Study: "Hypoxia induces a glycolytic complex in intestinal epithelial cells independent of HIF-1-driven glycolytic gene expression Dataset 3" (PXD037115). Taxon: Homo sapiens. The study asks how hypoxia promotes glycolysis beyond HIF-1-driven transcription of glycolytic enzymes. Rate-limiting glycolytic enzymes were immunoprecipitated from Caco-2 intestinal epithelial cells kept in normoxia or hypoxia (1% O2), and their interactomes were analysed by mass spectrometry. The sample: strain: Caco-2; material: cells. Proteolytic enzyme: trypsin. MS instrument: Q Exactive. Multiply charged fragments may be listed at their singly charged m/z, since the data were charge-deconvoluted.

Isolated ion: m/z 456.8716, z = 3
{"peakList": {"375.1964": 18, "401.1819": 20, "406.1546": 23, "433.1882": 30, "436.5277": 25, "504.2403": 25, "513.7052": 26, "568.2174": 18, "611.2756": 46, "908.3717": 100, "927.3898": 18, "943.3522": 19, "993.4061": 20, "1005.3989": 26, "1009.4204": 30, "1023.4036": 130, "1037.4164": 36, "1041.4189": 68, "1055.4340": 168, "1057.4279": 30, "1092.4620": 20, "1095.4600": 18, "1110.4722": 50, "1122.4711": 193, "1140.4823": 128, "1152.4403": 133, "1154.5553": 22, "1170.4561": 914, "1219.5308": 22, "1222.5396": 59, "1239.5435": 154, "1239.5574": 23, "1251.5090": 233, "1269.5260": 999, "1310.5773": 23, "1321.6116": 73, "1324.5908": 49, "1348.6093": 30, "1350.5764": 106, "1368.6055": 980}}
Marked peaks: none
Candidate peptides: unknown
Neutral mass: 1367.593 Da